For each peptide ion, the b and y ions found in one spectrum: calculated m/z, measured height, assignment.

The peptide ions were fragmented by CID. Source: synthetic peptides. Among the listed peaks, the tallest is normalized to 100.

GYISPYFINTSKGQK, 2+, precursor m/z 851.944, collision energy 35
332.193	9	y3
334.176	7	b3
421.208	17	b4
438.251	1	y8^2
460.288	4	y4
511.785	3	y9^2
518.261	3	b5
547.320	6	y5
593.317	5	y10^2
641.843	100	y11^2
648.367	10	y6
681.324	6	b6
685.359	99	y12^2
686.351	10	b12^2
741.901	40	y13^2
762.410	37	y7
778.891	2	b14^2
823.433	5	y14^2
828.393	11	b7
875.495	31	y8
941.477	11	b8
1022.563	29	y9
1055.520	2	b9
1156.567	2	b10
1185.626	14	y10
1243.599	2	b11
1282.679	99	y11
1369.711	34	y12
1371.694	9	b12
1428.716	2	b13
1482.795	3	y13
1556.774	4	b14

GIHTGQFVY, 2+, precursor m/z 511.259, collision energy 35
171.113	1	b2
182.081	38	y1
205.113	1	b4^2
281.150	14	y2
308.172	2	b3
371.188	6	b7^2
409.219	1	b4
420.722	90	b8^2
426.206	1	y7^2
428.218	4	y3
466.241	1	b5
482.748	4	y8^2
556.277	1	y4
594.299	8	b6
613.298	1	y5
714.346	2	y6
741.368	33	b7
840.436	100	b8
851.405	1	y7
964.489	1	y8

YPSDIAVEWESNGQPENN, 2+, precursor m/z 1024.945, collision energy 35
376.146	1	y3
463.182	2	b4
473.199	70	y4
576.266	7	b5
601.258	3	y5
647.304	8	b6
658.279	6	y6
746.372	36	b7
772.322	4	y7
859.354	23	y8
875.415	35	b8
988.397	29	y9
1061.494	20	b9
1174.476	30	y10
1190.536	28	b10
1277.568	6	b11
1303.519	42	y11
1391.611	10	b12
1402.587	7	y12
1448.633	4	b13
1473.624	9	y13
1576.691	100	b14
1586.708	1	y14
1673.744	1	b15
1701.735	1	y15
1802.787	4	b16
1885.820	1	y17